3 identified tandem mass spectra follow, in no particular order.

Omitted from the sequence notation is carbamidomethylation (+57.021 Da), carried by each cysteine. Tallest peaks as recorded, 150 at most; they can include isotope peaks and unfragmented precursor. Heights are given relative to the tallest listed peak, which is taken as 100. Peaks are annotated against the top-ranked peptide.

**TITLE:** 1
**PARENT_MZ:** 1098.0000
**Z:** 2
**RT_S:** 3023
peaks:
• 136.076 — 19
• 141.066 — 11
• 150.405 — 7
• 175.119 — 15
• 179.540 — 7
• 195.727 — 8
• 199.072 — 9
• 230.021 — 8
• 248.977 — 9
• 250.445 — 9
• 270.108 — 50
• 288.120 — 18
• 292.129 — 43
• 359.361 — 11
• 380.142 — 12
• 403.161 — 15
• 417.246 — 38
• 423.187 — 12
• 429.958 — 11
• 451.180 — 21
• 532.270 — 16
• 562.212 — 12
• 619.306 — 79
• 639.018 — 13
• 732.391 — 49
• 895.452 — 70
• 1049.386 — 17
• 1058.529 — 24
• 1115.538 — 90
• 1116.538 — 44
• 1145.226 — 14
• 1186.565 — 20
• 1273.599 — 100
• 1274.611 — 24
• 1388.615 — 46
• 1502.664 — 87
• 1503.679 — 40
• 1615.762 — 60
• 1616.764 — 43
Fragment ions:
m/z 136.076: immonium Y
m/z 141.066: b2-H2O
m/z 175.119: y1
m/z 270.108: b3-H2O
m/z 288.120: b3
m/z 292.129: int(YQ)
m/z 380.142: int(SEY)
m/z 417.246: y3
m/z 423.187: a4
m/z 451.180: b4
m/z 532.270: y4
m/z 562.212: b5-NH3
m/z 619.306: y5
m/z 732.391: y6
m/z 895.452: y7
m/z 1058.529: y8
m/z 1115.538: y9
m/z 1116.538: y9+i
m/z 1186.565: y10
m/z 1273.599: y11
m/z 1274.611: y11+i
m/z 1388.615: y12
m/z 1502.664: y13
m/z 1503.679: y13+i
m/z 1615.762: y14
m/z 1616.764: y14+i
Proposed sequence: ASEYQLNDSAGYYLSDLER selected as M+1 - 90%
Source protein: Guanine nucleotide-binding protein G(t) subunit alpha-1 (GNAT1, P11488)

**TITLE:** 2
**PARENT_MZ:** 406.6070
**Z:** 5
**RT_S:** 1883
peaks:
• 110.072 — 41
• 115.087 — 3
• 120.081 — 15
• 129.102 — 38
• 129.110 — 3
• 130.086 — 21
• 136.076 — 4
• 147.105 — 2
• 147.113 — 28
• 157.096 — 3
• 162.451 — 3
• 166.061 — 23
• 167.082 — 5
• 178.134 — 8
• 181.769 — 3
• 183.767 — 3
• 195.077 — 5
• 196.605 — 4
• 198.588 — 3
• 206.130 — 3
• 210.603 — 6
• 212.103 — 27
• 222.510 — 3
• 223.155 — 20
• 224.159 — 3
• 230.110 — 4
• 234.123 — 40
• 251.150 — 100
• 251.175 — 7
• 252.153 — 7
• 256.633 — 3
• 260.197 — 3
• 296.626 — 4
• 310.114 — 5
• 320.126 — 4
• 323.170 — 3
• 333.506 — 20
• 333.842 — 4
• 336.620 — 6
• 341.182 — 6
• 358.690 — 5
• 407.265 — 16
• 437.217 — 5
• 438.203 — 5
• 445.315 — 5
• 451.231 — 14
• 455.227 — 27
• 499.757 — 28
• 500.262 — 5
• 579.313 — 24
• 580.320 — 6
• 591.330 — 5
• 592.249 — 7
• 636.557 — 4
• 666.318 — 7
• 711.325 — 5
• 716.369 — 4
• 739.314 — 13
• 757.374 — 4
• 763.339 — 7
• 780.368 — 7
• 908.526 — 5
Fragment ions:
m/z 110.072: immonium H
m/z 120.081: immonium F
m/z 129.102: y1-H2O
m/z 130.086: y1-NH3
m/z 147.113: y1
m/z 212.103: int(NP)
m/z 223.155: a2
m/z 224.159: a2+i
m/z 251.150: b2
m/z 252.153: b2+i
m/z 260.197: y2
m/z 310.114: int(HGD)
m/z 320.126: int(GDF)
m/z 333.506: y9³⁺
m/z 333.842: y9³⁺+i
m/z 341.182: int(PDK)
m/z 358.690: y6²⁺
m/z 451.231: y8²⁺
m/z 455.227: int(PDKN)
m/z 499.757: y9²⁺
m/z 500.262: y9²⁺+i
m/z 579.313: y5
m/z 580.320: y5+i
m/z 591.330: b5
m/z 592.249: int(PNAHGD)
m/z 666.318: int(PDKNPN)
m/z 716.369: y6
Proposed sequence: LHPDKNPNNPNAHGDFLK selected as M+1 - 90%
Source protein: DnaJ homolog subfamily C member 10 (DNAJC10, Q8IXB1)

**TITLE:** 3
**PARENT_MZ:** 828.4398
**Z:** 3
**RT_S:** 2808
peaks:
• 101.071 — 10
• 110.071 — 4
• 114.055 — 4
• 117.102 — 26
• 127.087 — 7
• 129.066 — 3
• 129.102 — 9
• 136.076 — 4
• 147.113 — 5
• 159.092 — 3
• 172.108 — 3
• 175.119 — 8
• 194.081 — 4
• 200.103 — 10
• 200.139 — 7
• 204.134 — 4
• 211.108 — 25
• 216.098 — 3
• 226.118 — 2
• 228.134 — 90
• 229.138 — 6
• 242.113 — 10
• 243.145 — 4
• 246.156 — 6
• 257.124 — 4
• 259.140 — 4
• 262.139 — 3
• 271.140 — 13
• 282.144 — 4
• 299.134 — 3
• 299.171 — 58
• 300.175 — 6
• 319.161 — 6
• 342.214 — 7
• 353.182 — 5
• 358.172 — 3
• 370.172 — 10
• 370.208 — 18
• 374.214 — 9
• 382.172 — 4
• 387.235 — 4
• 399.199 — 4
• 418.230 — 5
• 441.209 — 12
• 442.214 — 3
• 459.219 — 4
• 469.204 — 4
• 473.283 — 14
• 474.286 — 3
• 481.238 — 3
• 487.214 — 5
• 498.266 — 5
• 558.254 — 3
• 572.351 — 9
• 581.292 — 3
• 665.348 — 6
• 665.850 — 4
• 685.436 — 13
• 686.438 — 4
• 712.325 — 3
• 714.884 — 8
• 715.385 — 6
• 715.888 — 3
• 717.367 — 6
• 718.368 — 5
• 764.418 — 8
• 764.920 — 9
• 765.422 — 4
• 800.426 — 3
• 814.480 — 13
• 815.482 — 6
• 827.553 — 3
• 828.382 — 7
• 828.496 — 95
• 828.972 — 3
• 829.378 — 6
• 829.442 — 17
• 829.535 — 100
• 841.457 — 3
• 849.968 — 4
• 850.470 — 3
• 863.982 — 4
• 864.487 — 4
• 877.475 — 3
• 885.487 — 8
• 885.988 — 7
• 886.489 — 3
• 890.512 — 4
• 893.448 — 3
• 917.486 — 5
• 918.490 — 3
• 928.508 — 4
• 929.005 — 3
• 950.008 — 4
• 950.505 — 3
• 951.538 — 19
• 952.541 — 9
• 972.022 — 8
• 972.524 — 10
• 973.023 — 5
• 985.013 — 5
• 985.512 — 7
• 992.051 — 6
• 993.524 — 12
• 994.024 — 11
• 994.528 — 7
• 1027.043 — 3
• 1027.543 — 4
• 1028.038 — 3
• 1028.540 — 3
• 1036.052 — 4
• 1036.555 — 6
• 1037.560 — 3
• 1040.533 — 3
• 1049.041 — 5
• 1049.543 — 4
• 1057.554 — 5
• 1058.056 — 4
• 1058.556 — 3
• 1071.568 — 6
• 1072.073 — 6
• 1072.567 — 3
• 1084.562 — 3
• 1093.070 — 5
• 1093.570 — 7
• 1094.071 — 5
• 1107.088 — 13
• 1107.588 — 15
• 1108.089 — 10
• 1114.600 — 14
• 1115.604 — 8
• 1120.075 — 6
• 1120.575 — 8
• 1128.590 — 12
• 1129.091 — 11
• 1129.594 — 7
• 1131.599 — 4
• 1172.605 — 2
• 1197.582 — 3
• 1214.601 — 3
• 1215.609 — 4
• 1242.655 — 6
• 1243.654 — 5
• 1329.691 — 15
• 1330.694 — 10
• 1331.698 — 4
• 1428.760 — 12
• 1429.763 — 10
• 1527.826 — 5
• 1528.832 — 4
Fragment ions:
m/z 101.071: immonium Q
m/z 110.071: immonium H
m/z 136.076: immonium Y
m/z 172.108: int(QA-CO)
m/z 175.119: y1
m/z 200.103: int(QA)
m/z 200.139: a2
m/z 211.108: b2-NH3
m/z 216.098: int(QS)
m/z 228.134: b2
m/z 229.138: b2+i
m/z 243.145: int(AK[Carbamyl])
m/z 246.156: y2
m/z 271.140: int(QAA)
m/z 282.144: b3-NH3
m/z 299.171: b3
m/z 300.175: b3+i
m/z 342.214: a4
m/z 353.182: b4-NH3
m/z 358.172: int(AAQS)
m/z 370.208: b4
m/z 374.214: y3
m/z 399.199: int(QAAQ)
m/z 459.219: int(SEAK[Carbamyl])
m/z 473.283: y4
m/z 474.286: y4+i
m/z 481.238: b5-NH3
m/z 498.266: b5
m/z 572.351: y5
m/z 665.348: y11²⁺
m/z 665.850: y11²⁺+i
m/z 685.436: y6
m/z 686.438: y6+i
m/z 714.884: y12²⁺
m/z 715.385: y12²⁺+i
m/z 715.888: y12²⁺+2i
m/z 764.418: y13²⁺
m/z 764.920: y13²⁺+i
m/z 765.422: y13²⁺+2i
m/z 814.480: y7
m/z 815.482: y7+i
m/z 841.457: y14-NH3²⁺
m/z 849.968: y14²⁺
m/z 850.470: y14²⁺+i
m/z 885.487: y15²⁺
m/z 885.988: y15²⁺+i
m/z 886.489: y15²⁺+2i
m/z 950.008: y16²⁺
m/z 950.505: y16²⁺+i
m/z 951.538: y8
m/z 952.541: y8+i
m/z 985.013: y17-NH3²⁺
m/z 985.512: y17-NH3²⁺+i
m/z 993.524: y17²⁺
m/z 994.024: y17²⁺+i
m/z 994.528: y17²⁺+2i
m/z 1049.041: y18-NH3²⁺
m/z 1049.543: y18-NH3²⁺+i
m/z 1057.554: y18²⁺
m/z 1058.056: y18²⁺+i
m/z 1058.556: y18²⁺+2i
m/z 1084.562: y19-NH3²⁺
m/z 1093.070: y19²⁺
m/z 1093.570: y19²⁺+i
m/z 1094.071: y19²⁺+2i
m/z 1114.600: y9
m/z 1115.604: y9+i
m/z 1120.075: y20-NH3²⁺
m/z 1120.575: y20-NH3²⁺+i
m/z 1128.590: y20²⁺
m/z 1129.091: y20²⁺+i
m/z 1129.594: y20²⁺+2i
m/z 1242.655: y10
m/z 1243.654: y10+i
m/z 1329.691: y11
m/z 1330.694: y11+i
m/z 1331.698: y11+2i
m/z 1428.760: y12
m/z 1429.763: y12+i
m/z 1527.826: y13
m/z 1528.832: y13+i
Proposed sequence: VQAAQSEAK[Carbamyl]VVSQYHELVVQAR - 99%
Source protein: MICOS complex subunit MIC60 (IMMT, Q16891)

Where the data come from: Sample species: Homo sapiens. Protease for the digest: trypsin. Method used for fragmentation: HCD.